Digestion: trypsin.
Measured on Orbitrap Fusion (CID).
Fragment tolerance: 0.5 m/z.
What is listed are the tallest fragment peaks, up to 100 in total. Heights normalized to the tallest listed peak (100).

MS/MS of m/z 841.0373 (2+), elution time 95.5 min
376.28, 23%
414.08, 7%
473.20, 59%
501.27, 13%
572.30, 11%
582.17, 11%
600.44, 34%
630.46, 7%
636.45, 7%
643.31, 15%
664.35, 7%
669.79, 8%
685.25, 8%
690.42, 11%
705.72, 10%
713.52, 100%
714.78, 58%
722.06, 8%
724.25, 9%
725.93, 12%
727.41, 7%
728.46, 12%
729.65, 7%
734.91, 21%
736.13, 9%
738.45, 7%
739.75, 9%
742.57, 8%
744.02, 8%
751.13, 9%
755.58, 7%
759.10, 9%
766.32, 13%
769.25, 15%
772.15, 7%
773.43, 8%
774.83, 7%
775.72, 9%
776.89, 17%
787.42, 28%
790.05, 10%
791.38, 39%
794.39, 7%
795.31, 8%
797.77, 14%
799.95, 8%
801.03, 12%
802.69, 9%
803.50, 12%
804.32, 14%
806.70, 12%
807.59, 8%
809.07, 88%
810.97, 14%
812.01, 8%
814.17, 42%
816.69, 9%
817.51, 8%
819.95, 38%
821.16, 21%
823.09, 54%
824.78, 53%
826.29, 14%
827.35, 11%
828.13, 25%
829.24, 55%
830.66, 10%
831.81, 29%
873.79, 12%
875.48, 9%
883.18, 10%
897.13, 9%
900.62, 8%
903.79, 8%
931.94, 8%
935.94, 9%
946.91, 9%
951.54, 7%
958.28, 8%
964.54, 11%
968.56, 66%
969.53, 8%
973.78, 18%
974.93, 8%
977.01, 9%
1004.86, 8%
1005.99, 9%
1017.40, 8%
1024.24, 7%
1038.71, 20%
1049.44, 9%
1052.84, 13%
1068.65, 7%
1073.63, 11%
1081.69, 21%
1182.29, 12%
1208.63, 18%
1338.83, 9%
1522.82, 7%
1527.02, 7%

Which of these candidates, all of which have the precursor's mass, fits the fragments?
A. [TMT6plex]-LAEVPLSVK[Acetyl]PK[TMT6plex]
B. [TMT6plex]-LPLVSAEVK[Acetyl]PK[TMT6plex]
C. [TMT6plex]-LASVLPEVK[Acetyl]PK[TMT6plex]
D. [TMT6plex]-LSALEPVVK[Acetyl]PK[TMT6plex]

C, peptide [TMT6plex]-LASVLPEVK[Acetyl]PK[TMT6plex].

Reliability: near certain, 99%
Peak annotations: 376.28 (y1); 473.20 (y2 or a3); 501.27 (b3); 572.30 (a4); 600.44 (b4); 643.31 (y3); 713.52 (b5); 742.57 (y4); 951.54 (y6-NH3); 968.56 (y6); 969.53 (y6 M+1); 1038.71 (b8); 1081.69 (y7); 1208.63 (b9); 1338.83 (y10)